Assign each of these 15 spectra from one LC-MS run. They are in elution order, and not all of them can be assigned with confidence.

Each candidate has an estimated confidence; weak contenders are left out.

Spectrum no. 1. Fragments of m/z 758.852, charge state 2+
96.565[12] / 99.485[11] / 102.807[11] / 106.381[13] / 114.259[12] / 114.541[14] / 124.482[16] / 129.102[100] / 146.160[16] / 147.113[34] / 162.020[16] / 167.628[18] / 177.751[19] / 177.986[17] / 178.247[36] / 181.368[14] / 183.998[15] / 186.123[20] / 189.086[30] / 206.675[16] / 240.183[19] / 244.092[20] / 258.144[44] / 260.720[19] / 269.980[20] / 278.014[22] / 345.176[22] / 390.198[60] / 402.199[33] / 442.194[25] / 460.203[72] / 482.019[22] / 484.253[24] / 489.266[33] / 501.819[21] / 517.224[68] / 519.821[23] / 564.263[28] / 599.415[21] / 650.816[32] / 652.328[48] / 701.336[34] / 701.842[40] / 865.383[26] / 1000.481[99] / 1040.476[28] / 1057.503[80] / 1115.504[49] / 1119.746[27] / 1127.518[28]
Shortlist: unidentified

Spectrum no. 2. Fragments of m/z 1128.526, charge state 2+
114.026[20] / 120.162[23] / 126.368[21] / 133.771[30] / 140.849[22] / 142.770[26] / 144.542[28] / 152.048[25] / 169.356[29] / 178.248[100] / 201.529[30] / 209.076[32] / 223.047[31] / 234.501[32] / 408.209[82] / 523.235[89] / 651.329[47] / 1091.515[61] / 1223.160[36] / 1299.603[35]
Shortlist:
- LTGQQWGADHAPEVDKN(+0.98)SSSK (90%)
Share of listed intensity explained: 39%
Order not shown by the fragments: L1-D9, H10-A11, P12-D15, S18-K21
Annotation: y5 523.235, y4 408.209, y10 1091.515, y6 651.329, y12 1299.603

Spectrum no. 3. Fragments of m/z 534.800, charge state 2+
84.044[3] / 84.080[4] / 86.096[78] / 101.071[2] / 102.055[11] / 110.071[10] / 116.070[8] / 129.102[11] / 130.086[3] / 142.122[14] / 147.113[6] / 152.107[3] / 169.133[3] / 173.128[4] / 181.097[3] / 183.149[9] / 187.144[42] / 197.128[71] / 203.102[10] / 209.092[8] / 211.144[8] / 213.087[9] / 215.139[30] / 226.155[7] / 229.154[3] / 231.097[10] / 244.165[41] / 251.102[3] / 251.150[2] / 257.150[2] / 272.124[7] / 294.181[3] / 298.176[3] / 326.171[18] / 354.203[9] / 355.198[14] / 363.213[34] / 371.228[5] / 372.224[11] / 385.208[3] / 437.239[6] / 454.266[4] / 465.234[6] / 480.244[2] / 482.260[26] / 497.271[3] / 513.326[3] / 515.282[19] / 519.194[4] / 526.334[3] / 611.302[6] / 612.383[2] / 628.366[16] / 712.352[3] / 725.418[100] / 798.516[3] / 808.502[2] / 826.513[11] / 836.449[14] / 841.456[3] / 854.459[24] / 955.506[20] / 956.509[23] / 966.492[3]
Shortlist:
- ITEPLE(+14.02)QPK (90%)
Share of listed intensity explained: 84%
Order not shown by the fragments: none
Annotation: y6 725.418, L/I immonium 86.096, b2-H2O 197.128, a2 187.144, y2 244.165, y6²⁺ 363.213, b2 215.139, PLE(+14.02)Q internal 482.260, y7 854.459, y8 13C 956.509, y8 955.506, y4 515.282, b3-H2O 326.171, y5 628.366, y7-H2O 836.449, y3-NH3 355.198, y3 372.224, y1-H2O 129.102, E immonium 102.055, TE internal 231.097, TE-CO internal 203.102, PL-CO internal 183.149, PLE(+14.02) internal 354.203, TE-H2O internal 213.087, PL internal 211.144, y2-H2O 226.155, E(+14.02)Q internal 272.124, y1 147.113, K-NH3 immonium 84.080, y1-NH3 130.086, y4-H2O 497.271, LE(+14.02)-CO internal 229.154, E-H2O immonium 84.044, LE(+14.02)Q internal 385.208, LE(+14.02) internal 257.150, Q immonium 101.071

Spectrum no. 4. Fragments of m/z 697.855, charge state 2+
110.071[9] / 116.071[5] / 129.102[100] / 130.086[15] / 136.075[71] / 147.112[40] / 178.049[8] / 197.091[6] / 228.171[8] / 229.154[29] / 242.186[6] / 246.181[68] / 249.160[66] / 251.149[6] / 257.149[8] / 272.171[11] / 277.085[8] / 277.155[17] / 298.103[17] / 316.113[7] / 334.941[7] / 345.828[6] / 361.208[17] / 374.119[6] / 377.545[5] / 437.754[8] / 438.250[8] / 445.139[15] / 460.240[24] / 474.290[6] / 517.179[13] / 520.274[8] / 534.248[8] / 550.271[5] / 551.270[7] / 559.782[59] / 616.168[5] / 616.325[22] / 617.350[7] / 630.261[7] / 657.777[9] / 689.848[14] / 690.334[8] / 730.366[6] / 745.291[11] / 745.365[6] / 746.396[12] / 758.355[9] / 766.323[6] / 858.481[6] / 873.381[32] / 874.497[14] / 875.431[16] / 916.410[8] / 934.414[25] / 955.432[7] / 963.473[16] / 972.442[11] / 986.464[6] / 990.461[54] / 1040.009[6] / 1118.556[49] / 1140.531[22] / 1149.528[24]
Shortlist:
- YLKDEEE(+14.02)IDVK (85%)
- YLKDEE(+14.02)EIDVK (5%)
The site of the modification is ambiguous.
Share of listed intensity explained: 66%
Order not shown by the fragments: none
Annotation (first sequence): y1-H2O 129.102, Y immonium 136.075, y2 246.181, a2 249.160, y9²⁺ 559.782, y8 990.461, y9 1118.556, y1 147.112, y2-NH3 229.154, b9 1149.528, y10²⁺ 616.325, y3 361.208, b2 277.155, y7 875.431, y1-NH3 130.086, DEEE(+14.02) internal 517.179, y6 746.396, y8-H2O 972.442, E(+14.02)I internal 257.149, b4 520.274, y2-H2O 228.171, y9-NH3²⁺ 551.270, y5 617.350, y4 474.290, DEE internal 374.119, LK internal 242.186

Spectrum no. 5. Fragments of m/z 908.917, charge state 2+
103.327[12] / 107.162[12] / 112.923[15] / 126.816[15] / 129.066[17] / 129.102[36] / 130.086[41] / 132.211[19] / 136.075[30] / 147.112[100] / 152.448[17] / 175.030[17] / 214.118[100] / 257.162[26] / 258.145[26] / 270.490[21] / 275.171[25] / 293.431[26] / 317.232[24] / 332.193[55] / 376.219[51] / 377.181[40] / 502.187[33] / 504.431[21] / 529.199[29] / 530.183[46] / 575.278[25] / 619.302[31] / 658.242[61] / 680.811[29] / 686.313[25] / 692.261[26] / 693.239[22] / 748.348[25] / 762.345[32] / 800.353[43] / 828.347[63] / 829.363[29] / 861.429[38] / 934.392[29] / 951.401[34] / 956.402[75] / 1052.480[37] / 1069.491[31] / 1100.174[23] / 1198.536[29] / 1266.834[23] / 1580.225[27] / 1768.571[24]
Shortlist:
- VNYEQGIQLENETQK with an aluminium ion in place of three protons (+23.958 Da) (unlocalised) (90%)
Annotation: y1 147.112, b2 214.118, b8 956.402, b7 828.347, b5 658.242, y3 376.219, b4 530.183, a7 800.353, y1-NH3 130.086, b3 377.181, y7 861.429, y1-H2O 129.102, a4 502.187, b9 1069.491, y5 619.302, Y immonium 136.075, b10 1198.536, y2-H2O 257.162, y2-NH3 258.145, y6 748.348, y2 275.171

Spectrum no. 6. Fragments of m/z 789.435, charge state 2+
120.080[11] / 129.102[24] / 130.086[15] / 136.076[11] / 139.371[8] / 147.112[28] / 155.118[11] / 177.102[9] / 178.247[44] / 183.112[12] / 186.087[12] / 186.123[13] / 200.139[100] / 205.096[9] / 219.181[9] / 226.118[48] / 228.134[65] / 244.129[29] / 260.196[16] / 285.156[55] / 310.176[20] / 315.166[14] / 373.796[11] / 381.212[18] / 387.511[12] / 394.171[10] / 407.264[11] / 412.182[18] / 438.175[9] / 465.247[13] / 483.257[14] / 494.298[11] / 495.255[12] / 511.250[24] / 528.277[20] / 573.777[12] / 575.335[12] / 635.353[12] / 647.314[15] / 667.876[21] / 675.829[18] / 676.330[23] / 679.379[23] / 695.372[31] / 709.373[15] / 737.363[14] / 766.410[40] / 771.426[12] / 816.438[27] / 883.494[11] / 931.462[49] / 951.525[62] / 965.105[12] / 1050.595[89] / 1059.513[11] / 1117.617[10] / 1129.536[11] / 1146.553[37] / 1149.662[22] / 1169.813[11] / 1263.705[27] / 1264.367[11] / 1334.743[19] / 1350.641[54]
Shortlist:
- GSVANVVK(+57.02)ASLNAYK (90%)
Share of listed intensity explained: 58%
Order not shown by the fragments: G1-V3, S10-L11
Annotation: LN-CO internal 200.139, y9 1050.595, LN internal 228.134, y8 951.525, VAN internal 285.156, b3-H2O 226.118, y7 766.410, y6 695.372, b3 244.129, y1 147.112, y11 1263.705, y1-H2O 129.102, b6-NH3 511.250, y10 1149.662, y12²⁺ 667.876, y2 310.176, b6 528.277, y12 1334.743, b5-NH3 412.182, y3 381.212, y1-NH3 130.086, b4 315.166, y10²⁺ 575.335, AN internal 186.087, y4 495.255, Y immonium 136.076, b9 883.494

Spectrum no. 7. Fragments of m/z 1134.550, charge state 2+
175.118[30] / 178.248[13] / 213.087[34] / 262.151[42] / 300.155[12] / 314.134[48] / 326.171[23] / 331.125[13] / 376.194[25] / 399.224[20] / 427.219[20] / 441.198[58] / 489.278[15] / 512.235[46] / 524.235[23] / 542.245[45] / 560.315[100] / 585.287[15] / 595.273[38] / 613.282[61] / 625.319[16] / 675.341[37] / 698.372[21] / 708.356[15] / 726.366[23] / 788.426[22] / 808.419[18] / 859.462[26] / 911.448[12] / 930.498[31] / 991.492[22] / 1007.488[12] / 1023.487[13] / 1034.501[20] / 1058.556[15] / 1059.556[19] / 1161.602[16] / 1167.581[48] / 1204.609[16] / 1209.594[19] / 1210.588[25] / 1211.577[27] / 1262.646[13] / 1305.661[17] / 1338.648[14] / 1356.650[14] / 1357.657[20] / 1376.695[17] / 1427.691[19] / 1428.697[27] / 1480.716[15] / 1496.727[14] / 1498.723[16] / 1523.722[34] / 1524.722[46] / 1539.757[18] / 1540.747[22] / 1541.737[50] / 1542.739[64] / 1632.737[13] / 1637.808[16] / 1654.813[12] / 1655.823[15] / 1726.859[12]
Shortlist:
- LAPDDTLNAALM(+15.99)KLQHN(+0.98)DDR (50%)
- LAPDDTLNAALM(+15.99)KLQ(+0.98)HNDDR (35%)
The site of the modification is ambiguous.
Annotation (first sequence): y13 1542.739, b6 613.282, y13-H2O 1524.722, b5 512.235, PDDTL internal 542.245, b6-H2O 595.273, y1 175.118, y12 1428.697, b7 726.366, a7 698.372, y11 1357.657, y14-H2O 1637.808, b7-H2O 708.356, y14 1655.823, a6 585.287, b9 911.448

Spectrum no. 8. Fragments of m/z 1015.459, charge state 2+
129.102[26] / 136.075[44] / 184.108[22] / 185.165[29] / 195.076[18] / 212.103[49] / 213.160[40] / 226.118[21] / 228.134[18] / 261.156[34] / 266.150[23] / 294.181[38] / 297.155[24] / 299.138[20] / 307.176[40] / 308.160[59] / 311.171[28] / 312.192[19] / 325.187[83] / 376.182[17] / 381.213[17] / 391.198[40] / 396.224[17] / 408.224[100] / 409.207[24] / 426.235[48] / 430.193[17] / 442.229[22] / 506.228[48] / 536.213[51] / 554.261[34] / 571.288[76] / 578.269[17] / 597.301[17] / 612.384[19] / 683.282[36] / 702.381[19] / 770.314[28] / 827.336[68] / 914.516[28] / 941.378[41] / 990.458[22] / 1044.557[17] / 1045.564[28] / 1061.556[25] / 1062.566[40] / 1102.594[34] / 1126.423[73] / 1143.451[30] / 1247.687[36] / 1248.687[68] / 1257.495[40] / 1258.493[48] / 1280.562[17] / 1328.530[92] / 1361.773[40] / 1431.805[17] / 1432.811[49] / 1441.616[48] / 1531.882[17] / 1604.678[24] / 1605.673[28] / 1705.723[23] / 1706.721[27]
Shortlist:
- NPLTYIANW(+15.99)NGSFC(+57.02)DNK (90%)
Share of listed intensity explained: 61%
Order not shown by the fragments: N1-P2, N16-K17
Annotation: b4-H2O 408.224, y11 1328.530, b3 325.187, b5-H2O 571.288, y9-NH3 1126.423, y7 827.336, b3-NH3 308.160, y4 536.213, b2 212.103, b4 426.235, y10 13C 1258.493, y12 1441.616, Y immonium 136.075, y8 941.378, b3-H2O 307.176, y10 1257.495, PLT-H2O internal 294.181, y5 683.282, y2 261.156, y9 1143.451, y6 770.314, y13 13C 1605.673, y14 13C 1706.721, y1-H2O 129.102, y13 1604.678, b4-NH3 409.207, y14 1705.723, a2 184.108, b6 702.381, PLT internal 312.192, b2-NH3 195.076, y3 376.182

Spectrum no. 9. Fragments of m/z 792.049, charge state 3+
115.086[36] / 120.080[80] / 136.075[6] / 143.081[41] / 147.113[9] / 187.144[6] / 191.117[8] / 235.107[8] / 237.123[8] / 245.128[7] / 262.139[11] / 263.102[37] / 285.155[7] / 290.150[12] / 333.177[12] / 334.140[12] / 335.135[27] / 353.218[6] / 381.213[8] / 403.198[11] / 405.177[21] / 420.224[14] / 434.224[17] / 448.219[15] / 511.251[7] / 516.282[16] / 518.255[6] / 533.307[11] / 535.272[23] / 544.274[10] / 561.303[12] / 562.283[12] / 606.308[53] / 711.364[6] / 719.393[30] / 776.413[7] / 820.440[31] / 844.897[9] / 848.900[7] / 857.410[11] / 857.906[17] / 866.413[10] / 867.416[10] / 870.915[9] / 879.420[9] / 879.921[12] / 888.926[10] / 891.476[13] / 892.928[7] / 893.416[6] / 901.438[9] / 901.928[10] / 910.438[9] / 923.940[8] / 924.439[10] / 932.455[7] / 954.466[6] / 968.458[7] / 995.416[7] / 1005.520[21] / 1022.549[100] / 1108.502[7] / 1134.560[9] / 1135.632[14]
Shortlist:
- AAFDPATNTLTLENATIATTADK plus an aluminium ion in place of three protons (+23.958 Da), site not determined (90%)
Annotation: F immonium 120.080, y6 606.308, b2 143.081, FD internal 263.102, a2 115.086, y8 820.440, y7 719.393, y5 535.272, y10 1005.520, b4 405.177, y4 434.224, y9 891.476, AFD internal 334.140, b3 290.150, y3 333.177, y2 262.139, y17²⁺ 901.438, y1 147.113, FD-CO internal 235.107, y17-NH3²⁺ 892.928

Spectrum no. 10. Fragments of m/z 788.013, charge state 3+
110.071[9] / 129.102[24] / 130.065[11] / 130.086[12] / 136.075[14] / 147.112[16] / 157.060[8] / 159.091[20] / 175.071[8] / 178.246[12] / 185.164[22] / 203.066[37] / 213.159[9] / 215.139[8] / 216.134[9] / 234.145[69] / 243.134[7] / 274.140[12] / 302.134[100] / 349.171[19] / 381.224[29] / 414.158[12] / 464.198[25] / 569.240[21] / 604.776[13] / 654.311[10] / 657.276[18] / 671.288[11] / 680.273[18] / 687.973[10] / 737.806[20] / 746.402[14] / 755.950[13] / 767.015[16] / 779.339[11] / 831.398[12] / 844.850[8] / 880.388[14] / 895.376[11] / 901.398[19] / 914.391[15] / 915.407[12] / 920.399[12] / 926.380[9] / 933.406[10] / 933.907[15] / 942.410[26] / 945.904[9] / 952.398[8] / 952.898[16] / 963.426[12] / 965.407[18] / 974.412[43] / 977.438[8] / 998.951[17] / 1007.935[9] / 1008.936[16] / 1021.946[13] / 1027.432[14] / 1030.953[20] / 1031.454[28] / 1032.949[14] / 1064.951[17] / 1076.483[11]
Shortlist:
- SDVLGTTDVPNVVM(+15.99)TVTDDDSK plus a calcium ion in place of two protons (+37.947 Da), site not determined (90%)
Annotation: b3 302.134, y2 234.145, y18²⁺ 974.412, b2 203.066, y19²⁺ 13C 1031.454, y18-CH4SO²⁺ 942.410, y4 464.198, y1-H2O 129.102, VL-CO internal 185.164, y19²⁺ 1030.953, y3 349.171, y6 680.273, y18-H2O²⁺ 965.407, y19-CH4SO²⁺ 998.951, y1 147.112, y9 1027.432, y8 880.388, y19-H2O²⁺ 1021.946, y11-NH3²⁺ 604.776, a3 274.140, y1-NH3 130.086, y9-CH4SO 963.426, y7 779.339, y16²⁺ 895.376, y17²⁺ 945.904, VL internal 213.159, y2-H2O 216.134, b9 926.380, y15²⁺ 844.850, a2 175.071

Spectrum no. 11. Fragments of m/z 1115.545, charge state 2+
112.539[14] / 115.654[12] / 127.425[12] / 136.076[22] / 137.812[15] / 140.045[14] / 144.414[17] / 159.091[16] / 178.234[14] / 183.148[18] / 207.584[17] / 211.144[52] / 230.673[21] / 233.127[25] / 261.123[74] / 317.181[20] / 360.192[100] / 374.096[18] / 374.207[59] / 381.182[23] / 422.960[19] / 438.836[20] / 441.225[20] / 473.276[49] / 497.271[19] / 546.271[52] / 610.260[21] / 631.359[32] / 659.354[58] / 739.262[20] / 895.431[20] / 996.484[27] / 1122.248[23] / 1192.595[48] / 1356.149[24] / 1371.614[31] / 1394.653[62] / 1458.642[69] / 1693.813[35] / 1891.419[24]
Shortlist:
- IPYVWISNNFTN(+0.98)TGIQM(+15.99)SK (45%)
- IPYVWISNNFTNTGIQ(+0.98)M(+15.99)SK (30%)
- IPYVWISN(+0.98)NFTNTGIQM(+15.99)SK (10%)
- IPYVWISNN(+0.98)FTNTGIQM(+15.99)SK (10%)
The site of the modification is ambiguous.
Annotation (first sequence): PYV internal 360.192, y13 1458.642, y13-CH4SO 1394.653, b3 374.207, b5 659.354, PYVW internal 546.271, b2 211.144, b4 473.276, y15-CH4SO 1693.813, a5 631.359, y12 1371.614, y9 996.484, y3 381.182, Y immonium 136.076, y8 895.431, y3-CH4SO 317.181, a2 183.148, W immonium 159.091

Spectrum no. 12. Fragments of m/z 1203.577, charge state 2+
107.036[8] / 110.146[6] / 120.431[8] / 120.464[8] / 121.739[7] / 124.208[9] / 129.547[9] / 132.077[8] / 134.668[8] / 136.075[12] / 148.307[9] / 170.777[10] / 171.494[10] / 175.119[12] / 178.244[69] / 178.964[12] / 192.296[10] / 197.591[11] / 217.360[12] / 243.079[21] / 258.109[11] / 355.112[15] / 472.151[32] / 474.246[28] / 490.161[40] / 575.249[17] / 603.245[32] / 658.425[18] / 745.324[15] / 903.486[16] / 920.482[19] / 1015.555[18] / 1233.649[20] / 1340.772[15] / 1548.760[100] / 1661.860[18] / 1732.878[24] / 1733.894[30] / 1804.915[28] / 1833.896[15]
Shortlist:
- (+42.01)-AM(+15.99)NDIAAIGEEFAQNDIELKR (35%)
Annotation: y13 1548.760, b4 490.161, b5 603.245, b4-H2O 472.151, y15 13C 1733.894, y15 1732.878, b2-H2O 243.079, y10 1233.649, y5 658.425, y8 1015.555, y14 1661.860, a5 575.249, b7 745.324, y1 175.119

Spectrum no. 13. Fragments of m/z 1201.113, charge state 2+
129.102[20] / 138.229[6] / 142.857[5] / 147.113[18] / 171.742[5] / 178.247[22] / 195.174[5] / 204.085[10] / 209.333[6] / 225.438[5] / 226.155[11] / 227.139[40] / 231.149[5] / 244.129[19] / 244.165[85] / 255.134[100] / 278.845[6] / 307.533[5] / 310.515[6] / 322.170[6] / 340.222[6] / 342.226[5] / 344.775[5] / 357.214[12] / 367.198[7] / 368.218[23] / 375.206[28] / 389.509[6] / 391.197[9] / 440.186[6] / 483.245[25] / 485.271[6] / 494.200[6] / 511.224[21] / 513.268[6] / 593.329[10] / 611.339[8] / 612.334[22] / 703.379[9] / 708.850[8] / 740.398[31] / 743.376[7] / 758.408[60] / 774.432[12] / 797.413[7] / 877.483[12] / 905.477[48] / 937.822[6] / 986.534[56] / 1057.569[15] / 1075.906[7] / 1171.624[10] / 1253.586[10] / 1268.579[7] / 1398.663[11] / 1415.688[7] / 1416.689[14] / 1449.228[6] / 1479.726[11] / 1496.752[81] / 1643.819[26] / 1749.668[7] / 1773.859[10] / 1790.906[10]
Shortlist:
- (+26.02)-DLIDKFFPNNNAPSVTGAVMPK (90%)
Share of listed intensity explained: 76%
Order not shown by the fragments: D1-L2, P8-N11, P13-V15, T16-V19
Annotation: b2 255.134, y2 244.165, y15 1496.752, b6 758.408, y10 986.534, b7 905.477, a2 227.139, b6-H2O 740.398, y3 375.206, y16 1643.819, b4 483.245, b3 368.218, PNNNA internal 511.224, y1-H2O 129.102, DK internal 244.129, y1 147.113, y11 1057.569, a7 877.483, IDK internal 357.214, y2-H2O 226.155, b12-NH3 1398.663, y15-NH3 1479.726, b5-H2O 593.329, y17-NH3 1773.859, DKF internal 391.197, y7 703.379, b5 611.339, b12 1415.688, a3 340.222, PSVTGA internal 513.268, PNNN internal 440.186

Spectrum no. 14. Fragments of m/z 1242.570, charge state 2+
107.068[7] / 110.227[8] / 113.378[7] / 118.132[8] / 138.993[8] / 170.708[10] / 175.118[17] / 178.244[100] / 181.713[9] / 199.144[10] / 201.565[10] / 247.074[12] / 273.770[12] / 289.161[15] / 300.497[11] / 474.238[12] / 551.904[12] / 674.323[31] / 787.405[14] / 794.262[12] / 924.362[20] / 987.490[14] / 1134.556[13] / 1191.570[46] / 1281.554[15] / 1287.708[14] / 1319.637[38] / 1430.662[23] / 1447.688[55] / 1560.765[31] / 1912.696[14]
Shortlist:
- DMMATM(+15.99)NLIQQGFAEINAAENR (55%)
- DMM(+15.99)ATMNLIQQGFAEINAAENR (40%)
The site of the modification is ambiguous.
Source protein: Lipoprotein (CTI16_02160, A0A0T7AN79)
Annotation (first sequence): y13 1447.688, y11 1191.570, y12 1319.637, y6 674.323, y14 1560.765, y13-NH3 1430.662, b8 924.362, y1 175.118, y2 289.161, y9 987.490, y7 787.405, y10 1134.556, b7-NH3 794.262, b2 247.074

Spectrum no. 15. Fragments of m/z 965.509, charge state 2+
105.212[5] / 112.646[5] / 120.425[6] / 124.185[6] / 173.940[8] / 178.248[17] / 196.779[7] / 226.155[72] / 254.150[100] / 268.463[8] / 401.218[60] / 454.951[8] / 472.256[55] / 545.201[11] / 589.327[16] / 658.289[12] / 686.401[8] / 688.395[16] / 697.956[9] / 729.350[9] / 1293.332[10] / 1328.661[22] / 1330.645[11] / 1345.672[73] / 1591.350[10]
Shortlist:
- (+26.02)-NIFAIPNSDMIVNTNLK (40%)
Annotation: b2 254.150, y12 1345.672, a2 226.155, b3 401.218, b4 472.256, y12-NH3 1328.661, y5 589.327, y6 688.395, PNSDMI internal 658.289, PNSDM internal 545.201

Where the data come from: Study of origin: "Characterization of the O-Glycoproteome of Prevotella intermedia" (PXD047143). Organism: Prevotella intermedia ATCC 25611 = DSM 20706. Recorded for this sample: strain: ATCC 25611. Enzymatic digestion was performed using trypsin. Note that the instrument was Orbitrap Fusion Lumos.